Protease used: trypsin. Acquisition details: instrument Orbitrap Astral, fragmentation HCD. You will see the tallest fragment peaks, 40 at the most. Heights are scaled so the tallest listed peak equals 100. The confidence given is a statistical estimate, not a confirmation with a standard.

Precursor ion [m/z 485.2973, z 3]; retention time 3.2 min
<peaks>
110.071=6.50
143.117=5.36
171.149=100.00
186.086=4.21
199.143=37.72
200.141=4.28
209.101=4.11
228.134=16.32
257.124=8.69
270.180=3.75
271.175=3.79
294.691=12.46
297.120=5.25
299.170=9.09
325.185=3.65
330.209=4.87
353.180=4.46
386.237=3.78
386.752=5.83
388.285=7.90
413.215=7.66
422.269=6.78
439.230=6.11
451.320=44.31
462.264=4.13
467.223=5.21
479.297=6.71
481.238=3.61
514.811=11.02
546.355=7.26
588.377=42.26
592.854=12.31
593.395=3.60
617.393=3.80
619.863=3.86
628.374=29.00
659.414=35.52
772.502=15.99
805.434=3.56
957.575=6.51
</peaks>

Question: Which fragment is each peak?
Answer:
y1+ 451.32
y2+ 588.38
y2++ 294.69
y3+ 659.41
y3++ 330.21
y4+ 772.50
y4++ 386.75
y5++ 422.27
y6+ 957.58
y6++ 479.30
y7++ 514.81
y9++ 592.85
y10++ 628.37
b2+ 199.14
b3+ 270.18
y10-NH3++ 619.86
a2+ 171.15
internal AN 186.09
internal AH 209.10
internal VAG 228.13
internal ANA 257.12
internal NAL 299.17
imm(H) 110.07

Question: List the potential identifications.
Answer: {"VVAGVANALAHK(tmtpro)": 0.99}

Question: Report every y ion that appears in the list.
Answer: y1, y2, y3, y4, y5, y6, y7, y9 and y10.

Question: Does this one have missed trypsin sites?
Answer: None.

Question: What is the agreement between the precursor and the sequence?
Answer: Since the calculated m/z is 485.2985, the error works out to -2.5 ppm.

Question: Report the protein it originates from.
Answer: Hemoglobin subunit delta (HBD, P02042), residues 134 to 145; the same sequence is also encoded elsewhere (other genes: 1).